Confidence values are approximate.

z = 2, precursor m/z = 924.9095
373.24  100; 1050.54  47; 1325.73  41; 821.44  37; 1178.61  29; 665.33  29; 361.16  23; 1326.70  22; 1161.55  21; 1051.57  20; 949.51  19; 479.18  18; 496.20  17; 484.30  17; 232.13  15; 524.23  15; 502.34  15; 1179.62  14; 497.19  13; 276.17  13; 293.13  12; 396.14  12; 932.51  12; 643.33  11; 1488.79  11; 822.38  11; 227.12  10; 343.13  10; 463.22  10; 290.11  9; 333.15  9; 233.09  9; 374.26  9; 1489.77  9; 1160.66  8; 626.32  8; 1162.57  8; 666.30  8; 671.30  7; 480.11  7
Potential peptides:
* AGCEYFQTQGVYEPEK (firm, 99%)
Modifications: none
Molecular formula: C82H117N19O28S
Monoisotopic mass: 1847.8036 Da
Share of listed intensity explained: 85%
Residues whose order the peaks leave open: A1-C3, G10-V11, E15-K16
Identified fragments:
mz,ion
276.17,y2
373.24,y3
502.34,y4
665.33,y5
821.44,y7
949.51,y8
1050.54,y9
1178.61,y10
1325.73,y11
1488.79,y12
232.13,b3
361.16,b4
524.23,b5
671.30,b6
484.30,y4-H2O
932.51,y8-NH3
1160.66,y10-H2O
1161.55,y10-NH3
343.13,b4-H2O
333.15,a4
496.20,a5
643.33,a6
374.26,y3 iso1
666.30,y5 iso1
822.38,y7 iso1
1051.57,y9 iso1
1162.57,y10-NH3 iso1
1179.62,y10 iso1
1326.70,y11 iso1
1489.77,y12 iso1

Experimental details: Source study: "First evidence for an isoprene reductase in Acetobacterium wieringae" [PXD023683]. Pooled cell aggregates bead-beaten, 30 kDa filter washed, FASP with DTT/iodoacetamide and trypsin; nanoLC C18 30 min gradient, Orbitrap Fusion Lumos positive ESI data-dependent acquisition, label-free. Sample details: organism: enrichment culture (Acetobacterium wieringae and Comamonas sp.); material: cells; medium: H2/bicarbonate minimal medium; treatment: isoprene; time: 10 days. Digestion of the proteins employed trypsin. The mass spectrometer used was Orbitrap Fusion Lumos, with HCD as the fragmentation method. Fragment tolerance: 0.5 m/z.